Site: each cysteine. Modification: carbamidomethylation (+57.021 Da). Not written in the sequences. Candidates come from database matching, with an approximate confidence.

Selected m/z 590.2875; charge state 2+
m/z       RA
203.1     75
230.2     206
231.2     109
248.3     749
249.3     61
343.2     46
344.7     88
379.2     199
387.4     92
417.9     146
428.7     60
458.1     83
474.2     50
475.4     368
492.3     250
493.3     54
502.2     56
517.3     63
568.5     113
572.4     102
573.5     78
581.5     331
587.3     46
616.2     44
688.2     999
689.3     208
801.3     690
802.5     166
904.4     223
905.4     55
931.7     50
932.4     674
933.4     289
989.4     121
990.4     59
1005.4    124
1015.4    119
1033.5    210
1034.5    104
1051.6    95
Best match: TEDRADIMTK
Confidence: 0.99
Mods: none
Calculated monoisotopic mass: 1178.5601 Da
Precursor mass error: +0.3 ppm
Intensity explained: 81%
Protein: 3-oxo-glucose-6-phosphate:glutamate aminotransferase (ntdA, O07566)
Protein positions: 357-366
Protein's organism: Bacillus subtilis
Precursor neutral mass: 1178.560 Da
Assigned peaks: {"203.1": "a2", "230.2": "y2-H2O", "248.3": "y2", "344.7": "b6²⁺", "379.2": "y3", "417.9": "y7²⁺", "475.4": "y8²⁺", "492.3": "y4", "493.3": "y4 isotope", "502.2": "b4", "517.3": "b9²⁺", "581.5": "precursor-H2O²⁺", "688.2": "b6", "689.3": "b6 isotope", "801.3": "b7", "904.4": "a8", "932.4": "b8", "933.4": "b8 isotope", "1005.4": "a9", "1015.4": "b9-H2O", "1033.5": "b9", "1034.5": "b9 isotope"}

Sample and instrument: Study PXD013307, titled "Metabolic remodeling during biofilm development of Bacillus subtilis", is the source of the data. The sample was sourced from Bacillus subtilis subsp. subtilis NCIB 3610 = ATCC 6051 = DSM 10. Sample details: strain: NCIB 3610; material: pellicle biofilm cells; time: 28 h. Peptides were produced with trypsin as the protease. Fragmented by HCD. Low-resolution MS/MS; allow 0.5 m/z on fragment masses.